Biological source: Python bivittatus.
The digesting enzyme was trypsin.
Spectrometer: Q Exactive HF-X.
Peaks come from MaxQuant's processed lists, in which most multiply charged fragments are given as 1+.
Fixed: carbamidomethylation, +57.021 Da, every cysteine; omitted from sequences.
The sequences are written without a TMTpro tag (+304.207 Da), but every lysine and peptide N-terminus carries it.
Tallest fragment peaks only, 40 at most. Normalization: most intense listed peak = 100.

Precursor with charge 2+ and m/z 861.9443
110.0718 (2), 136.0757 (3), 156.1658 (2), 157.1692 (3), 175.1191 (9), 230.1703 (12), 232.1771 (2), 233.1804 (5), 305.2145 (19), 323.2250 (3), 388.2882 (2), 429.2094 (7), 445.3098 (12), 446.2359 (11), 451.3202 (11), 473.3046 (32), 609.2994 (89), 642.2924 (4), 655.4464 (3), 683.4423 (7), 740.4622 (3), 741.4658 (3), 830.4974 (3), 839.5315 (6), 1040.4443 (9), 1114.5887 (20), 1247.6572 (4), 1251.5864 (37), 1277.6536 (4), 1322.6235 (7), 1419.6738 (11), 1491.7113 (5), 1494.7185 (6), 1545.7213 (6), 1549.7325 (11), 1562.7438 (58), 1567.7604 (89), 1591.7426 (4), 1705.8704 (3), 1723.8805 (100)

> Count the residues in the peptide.
Number of residues: 13.

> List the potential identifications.
PAPLGVCDYPSSR
Confidence: 99%

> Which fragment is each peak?
ion	m/z
Y immonium	136.0757
y1	175.1191
intact tag	305.2145
y4-NH3	429.2094
a2	445.3098
y4	446.2359
b2	473.3046
y5	609.2994
PLGVCD internal	642.2924
a4	655.4464
b4	683.4423
b5	740.4622
b6	839.5315
y9	1040.4443
b8	1114.5887
b9	1277.6536

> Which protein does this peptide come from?
Tubulin--tyrosine ligase-like protein 12 (TTLL12, A0A9F2QVR5), residues 600 to 612.

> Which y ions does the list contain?
y1, y4, y5 and y9.

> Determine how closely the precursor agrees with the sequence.
Taking 861.9438 as the calculated m/z, the error equals +0.5 ppm.